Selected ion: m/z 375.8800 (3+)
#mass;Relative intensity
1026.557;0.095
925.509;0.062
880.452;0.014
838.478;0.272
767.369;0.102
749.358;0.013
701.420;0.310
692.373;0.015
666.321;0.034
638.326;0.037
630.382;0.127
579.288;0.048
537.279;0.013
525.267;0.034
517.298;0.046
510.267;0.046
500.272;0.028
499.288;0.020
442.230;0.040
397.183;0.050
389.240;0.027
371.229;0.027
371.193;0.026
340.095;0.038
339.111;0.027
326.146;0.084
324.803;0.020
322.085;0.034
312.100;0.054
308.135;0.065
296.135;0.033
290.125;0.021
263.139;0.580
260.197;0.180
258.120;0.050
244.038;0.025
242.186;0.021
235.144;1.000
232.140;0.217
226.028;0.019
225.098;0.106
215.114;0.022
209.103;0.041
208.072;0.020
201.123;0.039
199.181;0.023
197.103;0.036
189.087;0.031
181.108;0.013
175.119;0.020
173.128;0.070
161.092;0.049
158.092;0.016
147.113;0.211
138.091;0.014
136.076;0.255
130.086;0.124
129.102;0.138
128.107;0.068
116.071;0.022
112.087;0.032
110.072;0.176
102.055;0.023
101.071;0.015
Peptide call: VTSHALQELK
Confidence: 99%
Molecular formula: C49H84N14O16
Calculated mass: 1124.6190 Da
Precursor error: -0.7 ppm
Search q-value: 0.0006
Neutral mass: 1124.618 Da
Order not fixed by the main ion series: none
Matched peaks: 101.07 -> Q immonium; 102.06 -> E immonium; 110.07 -> H immonium; 129.10 -> y1-18; 130.09 -> y1-17; 147.11 -> y1; 173.13 -> a2; 201.12 -> b2; 242.19 -> y2-18; 260.20 -> y2; 296.14 -> internal SHA; 308.14 -> internal TSH-18; 326.15 -> internal TSH; 371.19 -> internal LQE; 371.23 -> y3-18; 389.24 -> y3; 397.18 -> internal TSHA; 442.23 -> internal ALQE; 499.29 -> y4-18; 500.27 -> y4-17; 517.30 -> y4; 630.38 -> y5; 701.42 -> y6; 838.48 -> y7; 925.51 -> y8; 1026.56 -> y9

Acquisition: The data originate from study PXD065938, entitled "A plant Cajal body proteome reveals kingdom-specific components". Derived from Nicotiana benthamiana. Sample details: material: leaf; extract: streptavidin-enriched biotinylated proteins; treatment: biotin labelling; method: Q Exactive HF, top7; pooled peak list. The peptides result from digestion with trypsin. Fragment peaks have been charge-reduced to 1+ wherever their charge could be determined.